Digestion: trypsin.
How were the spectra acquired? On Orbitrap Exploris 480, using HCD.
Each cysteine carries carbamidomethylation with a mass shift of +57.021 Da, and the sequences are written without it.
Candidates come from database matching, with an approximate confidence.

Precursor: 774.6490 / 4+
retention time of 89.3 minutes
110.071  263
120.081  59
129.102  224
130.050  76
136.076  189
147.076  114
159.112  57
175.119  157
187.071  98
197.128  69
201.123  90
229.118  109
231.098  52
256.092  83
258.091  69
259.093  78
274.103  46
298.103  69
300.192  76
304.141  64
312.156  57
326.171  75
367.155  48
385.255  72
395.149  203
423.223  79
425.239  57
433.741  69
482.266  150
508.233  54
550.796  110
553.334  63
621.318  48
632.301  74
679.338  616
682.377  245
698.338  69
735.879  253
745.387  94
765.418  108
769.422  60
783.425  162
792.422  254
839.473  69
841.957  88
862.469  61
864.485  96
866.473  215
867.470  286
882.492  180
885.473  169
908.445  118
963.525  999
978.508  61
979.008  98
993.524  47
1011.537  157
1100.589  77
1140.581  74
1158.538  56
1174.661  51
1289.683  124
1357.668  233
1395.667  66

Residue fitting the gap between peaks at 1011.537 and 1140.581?
The spacing comes out at 129.044. That corresponds to glutamate (E), residue mass 129.043.

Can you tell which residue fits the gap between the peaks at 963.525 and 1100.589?
Gap of 137.064 observed, consistent with residue mass 137.059 for histidine (H).

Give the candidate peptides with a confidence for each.
ETVKPVEVEEGESVILPCHPPPSAEPLR
Probability: 99%

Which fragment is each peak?
imm(H) 110.071
y_1 175.119
internal EG 187.071
internal PV 197.128
internal TV 201.123
internal VE 229.118
b_2 231.098
internal GES-18 256.092
internal PC 258.091
internal EE 259.093
internal GES 274.103
internal SVI 300.192
b_3-18 312.156
internal PVE 326.171
y_3 385.255
internal PCH 395.149
internal PVEV 425.239
y_8^2 433.741
y_9^2 482.266
internal LPCH 508.233
y_10^2 550.796
y_12^2 679.338
b_13-18^2 698.338
y_13^2 735.879
b_7-18 765.418
y_7 769.422
b_7 783.425
y_14^2 792.422
y_15^2 841.957
b_8-18 864.485
y_8 866.473
b_8 882.492
y_16^2 885.473
y_9 963.525
y_18^2 978.508
y_18^2 isotope 979.008
b_9-18 993.524
b_9 1011.537
y_10 1100.589
b_10 1140.581
y_12 1357.668
b_13-18 1395.667

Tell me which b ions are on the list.
b2, b7, b8, b9 and b10.